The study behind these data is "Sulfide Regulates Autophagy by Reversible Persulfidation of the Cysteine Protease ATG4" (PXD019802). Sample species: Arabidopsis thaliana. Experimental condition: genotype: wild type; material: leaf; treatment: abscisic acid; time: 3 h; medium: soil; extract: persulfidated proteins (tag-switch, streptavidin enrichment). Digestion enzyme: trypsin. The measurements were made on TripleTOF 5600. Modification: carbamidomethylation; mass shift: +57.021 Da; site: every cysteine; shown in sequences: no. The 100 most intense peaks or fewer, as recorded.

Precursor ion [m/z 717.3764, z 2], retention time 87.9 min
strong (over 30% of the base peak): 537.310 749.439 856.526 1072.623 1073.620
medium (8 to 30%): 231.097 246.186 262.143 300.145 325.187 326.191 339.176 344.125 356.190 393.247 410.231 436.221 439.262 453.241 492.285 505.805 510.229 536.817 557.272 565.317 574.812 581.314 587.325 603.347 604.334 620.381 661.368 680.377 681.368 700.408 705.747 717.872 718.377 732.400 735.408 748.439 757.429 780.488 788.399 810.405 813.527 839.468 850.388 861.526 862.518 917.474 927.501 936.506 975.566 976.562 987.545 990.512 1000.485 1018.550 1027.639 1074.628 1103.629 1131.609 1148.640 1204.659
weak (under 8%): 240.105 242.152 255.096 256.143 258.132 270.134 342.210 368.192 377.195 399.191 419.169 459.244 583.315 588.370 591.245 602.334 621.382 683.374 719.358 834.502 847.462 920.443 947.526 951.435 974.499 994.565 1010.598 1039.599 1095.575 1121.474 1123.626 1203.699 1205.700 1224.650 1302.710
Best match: ETMPNIQQVFVK (0.99)
PTMs: none | Elemental formula: C64H104N16O19S | Calculated mass: 1432.7384 Da | Explained intensity: 19% | Cleavages seen: 8 of 11 | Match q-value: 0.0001 | Observed mass: 1432.738 Da
Ions assigned: b2 (231.10); y2 (246.19); b3-18 (344.13); y3 (393.25); y9(2+) (536.82); y10(2+) (602.33); y5-17 (603.35); y5 (620.38); y5 isotope (621.38); y6 (748.44); y7 (861.53); y8 (975.57); y8 isotope (976.56); y9 (1072.62)